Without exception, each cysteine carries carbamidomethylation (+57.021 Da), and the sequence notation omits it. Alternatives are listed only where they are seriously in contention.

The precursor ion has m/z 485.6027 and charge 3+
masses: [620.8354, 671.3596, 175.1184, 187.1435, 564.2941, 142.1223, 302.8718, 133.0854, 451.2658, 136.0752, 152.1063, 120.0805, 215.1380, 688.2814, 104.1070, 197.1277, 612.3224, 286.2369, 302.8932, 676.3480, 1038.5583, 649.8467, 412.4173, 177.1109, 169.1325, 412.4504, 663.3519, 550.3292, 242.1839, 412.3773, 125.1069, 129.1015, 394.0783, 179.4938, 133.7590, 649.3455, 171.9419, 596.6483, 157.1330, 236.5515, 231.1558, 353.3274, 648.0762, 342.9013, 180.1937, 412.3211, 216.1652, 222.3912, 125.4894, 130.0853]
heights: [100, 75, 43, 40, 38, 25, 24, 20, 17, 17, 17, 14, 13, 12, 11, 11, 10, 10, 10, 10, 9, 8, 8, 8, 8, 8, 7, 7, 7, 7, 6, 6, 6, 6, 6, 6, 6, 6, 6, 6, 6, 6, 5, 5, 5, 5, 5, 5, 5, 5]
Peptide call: LTLAELNQVLYR + a sodium ion in place of a proton (+21.982 Da) (site open) - 90%
Source protein: Glycogen debranching enzyme (Agl, F8VPN4)
Organism: Mus musculus
Peak identities: {"136.08": "imm Y", "175.12": "y1", "187.14": "a2", "197.13": "b2-H2O", "215.14": "b2", "451.27": "y3", "550.33": "y4", "564.29": "y9++", "612.32": "y10-NH3++", "620.84": "y10++", "671.36": "y11++"}

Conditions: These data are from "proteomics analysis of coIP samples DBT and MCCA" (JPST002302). Sample from Mus musculus. The sample: treatment: anti-MCCA antibody pull-down. Proteolysis: trypsin. The instrument in this experiment was Q Exactive; ions were fragmented by HCD.